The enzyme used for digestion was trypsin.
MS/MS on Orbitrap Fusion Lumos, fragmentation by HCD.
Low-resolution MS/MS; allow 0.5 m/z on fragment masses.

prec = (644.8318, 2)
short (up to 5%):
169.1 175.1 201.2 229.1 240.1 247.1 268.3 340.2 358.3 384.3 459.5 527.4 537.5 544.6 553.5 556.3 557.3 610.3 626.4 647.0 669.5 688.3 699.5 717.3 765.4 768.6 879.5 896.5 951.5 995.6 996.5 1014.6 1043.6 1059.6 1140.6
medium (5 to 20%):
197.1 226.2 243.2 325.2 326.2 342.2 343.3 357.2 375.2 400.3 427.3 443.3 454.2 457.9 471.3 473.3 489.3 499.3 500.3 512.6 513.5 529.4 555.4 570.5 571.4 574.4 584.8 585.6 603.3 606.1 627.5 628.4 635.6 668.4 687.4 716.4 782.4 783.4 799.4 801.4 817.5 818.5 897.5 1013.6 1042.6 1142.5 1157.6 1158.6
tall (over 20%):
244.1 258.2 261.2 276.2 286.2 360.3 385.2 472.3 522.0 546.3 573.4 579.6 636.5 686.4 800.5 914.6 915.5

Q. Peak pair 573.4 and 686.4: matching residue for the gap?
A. Observed difference: 113.0. Matching residue: leucine or isoleucine (L/I). Residue mass: 113.1.

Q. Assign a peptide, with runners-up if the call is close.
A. MDKNNLTPVEK
Conf.: 99%

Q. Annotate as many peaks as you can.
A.
b2-H2O: 229.1
b2: 247.1
y2-H2O: 258.2
y2: 276.2
b3 or y3: 375.2
y4-H2O: 454.2
b4-H2O: 471.3
y4: 472.3
y4 M+1: 473.3
b4: 489.3
y9++: 522.0
y5-H2O: 555.4
y5: 573.4
y5 M+1: 574.4
y10++: 579.6
b5: 603.3
y6-H2O: 668.4
y6: 686.4
y6 M+1: 687.4
b6: 716.4
b6 M+1: 717.3
y7-H2O: 782.4
b7-H2O: 799.4
y7: 800.5
y7 M+1: 801.4
b7: 817.5
b7 M+1: 818.5
b8-NH3 or y8-NH3: 897.5
y8: 914.6
y8 M+1: 915.5
b9-H2O: 995.6
b9-NH3: 996.5
b9: 1013.6
b9 M+1: 1014.6
y9: 1042.6
y9 M+1: 1043.6
b10: 1142.5
y10: 1157.6

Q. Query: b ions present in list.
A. b2, b4, b5, b6, b7, b9 and b10.

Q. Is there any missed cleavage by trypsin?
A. 1, C-terminal to K3.